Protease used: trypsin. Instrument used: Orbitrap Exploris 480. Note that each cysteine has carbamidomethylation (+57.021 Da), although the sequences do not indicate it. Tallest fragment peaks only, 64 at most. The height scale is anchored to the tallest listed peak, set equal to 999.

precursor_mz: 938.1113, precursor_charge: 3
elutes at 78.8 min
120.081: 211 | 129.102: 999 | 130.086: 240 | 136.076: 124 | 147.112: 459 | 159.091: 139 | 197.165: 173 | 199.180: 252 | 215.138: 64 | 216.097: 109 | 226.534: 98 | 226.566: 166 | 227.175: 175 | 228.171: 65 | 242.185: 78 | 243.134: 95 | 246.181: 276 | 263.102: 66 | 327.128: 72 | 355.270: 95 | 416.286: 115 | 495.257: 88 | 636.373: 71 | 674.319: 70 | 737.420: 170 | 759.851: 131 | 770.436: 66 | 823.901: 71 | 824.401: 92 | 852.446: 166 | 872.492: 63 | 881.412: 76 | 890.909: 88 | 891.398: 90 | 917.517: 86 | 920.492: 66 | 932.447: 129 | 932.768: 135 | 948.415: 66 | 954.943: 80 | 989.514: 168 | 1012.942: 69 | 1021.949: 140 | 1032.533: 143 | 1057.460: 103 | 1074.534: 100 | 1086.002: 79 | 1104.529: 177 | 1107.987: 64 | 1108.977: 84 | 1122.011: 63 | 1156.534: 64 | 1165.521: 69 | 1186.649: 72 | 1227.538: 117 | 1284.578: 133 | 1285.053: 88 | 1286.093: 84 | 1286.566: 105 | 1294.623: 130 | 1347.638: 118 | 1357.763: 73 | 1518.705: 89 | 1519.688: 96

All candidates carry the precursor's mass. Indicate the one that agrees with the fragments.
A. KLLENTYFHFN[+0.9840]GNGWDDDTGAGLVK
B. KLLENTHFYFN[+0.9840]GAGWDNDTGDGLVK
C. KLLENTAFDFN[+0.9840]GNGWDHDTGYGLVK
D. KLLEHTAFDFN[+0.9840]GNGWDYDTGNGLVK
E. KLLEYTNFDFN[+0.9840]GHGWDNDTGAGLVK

Option C.

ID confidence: good, 95%
Annotation: y1 at 147.112, y2 at 246.181, y4 at 416.286, y6 at 636.373, y7 at 737.420, y8 at 852.446, y9 at 989.514, y9^2 at 495.257, y10 at 1104.529, y12 at 1347.638, y12^2 at 674.319, y14 at 1518.705, y14^2 at 759.851, y16^2 at 890.909, y17^2 at 948.415, y18^2 at 1021.949, y19^2 at 1057.460, y20^2 at 1107.987, y23^2 at 1286.093, b2 at 242.185, b3 at 355.270, b7 at 770.436, b8 at 917.517, b9 at 1032.533, b11 at 1294.623, b22^2 at 1227.538, y1-H2O at 129.102, y1-NH3 at 130.086, y2-H2O at 228.171, y18-H2O^2 at 1012.942, b20-NH3^2 at 1108.977, prec-NH3^3 at 932.447, int. LL-CO at 199.180, int. LE-CO at 215.138, int. NT at 216.097, int. LL at 227.175, int. LE at 243.134, int. FD at 263.102, immonium F at 120.081, immonium Y at 136.076, immonium W at 159.091